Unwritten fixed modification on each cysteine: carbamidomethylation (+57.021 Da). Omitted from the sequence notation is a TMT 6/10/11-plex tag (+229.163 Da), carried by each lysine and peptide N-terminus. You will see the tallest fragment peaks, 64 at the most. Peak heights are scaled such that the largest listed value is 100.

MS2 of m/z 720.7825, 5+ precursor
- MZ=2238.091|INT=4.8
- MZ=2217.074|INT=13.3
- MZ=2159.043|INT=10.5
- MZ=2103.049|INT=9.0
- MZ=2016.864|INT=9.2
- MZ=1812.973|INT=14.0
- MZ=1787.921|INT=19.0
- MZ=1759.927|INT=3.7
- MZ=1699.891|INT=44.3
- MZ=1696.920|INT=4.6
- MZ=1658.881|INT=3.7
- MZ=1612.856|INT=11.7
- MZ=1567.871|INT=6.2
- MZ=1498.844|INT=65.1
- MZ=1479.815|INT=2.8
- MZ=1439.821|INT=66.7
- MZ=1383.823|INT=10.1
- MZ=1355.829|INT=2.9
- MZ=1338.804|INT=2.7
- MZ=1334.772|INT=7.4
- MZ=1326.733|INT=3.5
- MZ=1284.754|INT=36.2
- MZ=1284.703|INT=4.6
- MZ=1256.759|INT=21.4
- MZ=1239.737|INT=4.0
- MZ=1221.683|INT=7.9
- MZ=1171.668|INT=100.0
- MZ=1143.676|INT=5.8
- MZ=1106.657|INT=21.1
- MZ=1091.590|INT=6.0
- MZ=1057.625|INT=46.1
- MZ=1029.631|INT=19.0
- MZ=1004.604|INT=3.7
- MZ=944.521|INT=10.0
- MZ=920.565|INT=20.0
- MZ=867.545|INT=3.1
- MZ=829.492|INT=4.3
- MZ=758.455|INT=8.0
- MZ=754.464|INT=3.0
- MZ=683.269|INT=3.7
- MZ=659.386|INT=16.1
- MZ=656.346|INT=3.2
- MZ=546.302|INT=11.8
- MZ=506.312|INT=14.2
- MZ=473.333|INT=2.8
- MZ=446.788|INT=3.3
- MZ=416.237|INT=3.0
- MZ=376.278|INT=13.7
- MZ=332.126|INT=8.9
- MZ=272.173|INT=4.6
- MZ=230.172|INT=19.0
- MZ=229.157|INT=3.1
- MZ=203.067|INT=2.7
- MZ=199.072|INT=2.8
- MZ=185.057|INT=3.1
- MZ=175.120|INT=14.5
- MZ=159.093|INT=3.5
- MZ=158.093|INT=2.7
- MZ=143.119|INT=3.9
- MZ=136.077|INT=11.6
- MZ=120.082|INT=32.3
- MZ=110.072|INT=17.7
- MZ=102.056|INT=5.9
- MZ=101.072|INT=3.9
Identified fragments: 101.072: Imm-Q; 102.056: Imm-E; 110.072: Imm-H; 120.082: Imm-F; 136.077: Imm-Y; 158.093: y1-NH3; 175.120: y1; 185.057: internal SD-H2O; 203.067: internal SD; 230.172: whole tag; 416.237: b2; 506.312: y4; 920.565: b4; 1029.631: a5; 1057.625: b5; 1106.657: y7; 1143.676: a6; 1171.668: b6; 1221.683: y8; 1256.759: a7; 1284.754: b7; 1334.772: y9; 1355.829: a8; 1383.823: b8; 1479.815: y10-H2O; 1498.844: b9; 1612.856: y11; 1658.881: b10; 1699.891: y12; 1759.927: a11; 1787.921: b11; 1812.973: y13; 2103.049: b14; 2217.074: y16
Leading candidate: ADKFHNLVDCEISDYLDKQDFLAR [near certain, 99%]
Modified residues: only the fixed ones | Elemental formula: C152[13C]12H254N37[15N]3O48S | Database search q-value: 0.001 | Taxon: Cupriavidus necator | Measured neutral mass: 3598.876 Da | Order not fixed by the main ion series: A1-D2, K3-F4, K18-D20, F21-A23

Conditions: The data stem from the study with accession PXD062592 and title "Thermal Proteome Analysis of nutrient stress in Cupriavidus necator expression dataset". The sample under study is from Cupriavidus necator H16. Experimental condition: strain: H16; material: cells. Proteins were subjected to digestion with trypsin. The instrument was Q Exactive. These are deconvoluted peaks, so an ion of higher charge, the precursor included, can appear at its 1+ m/z.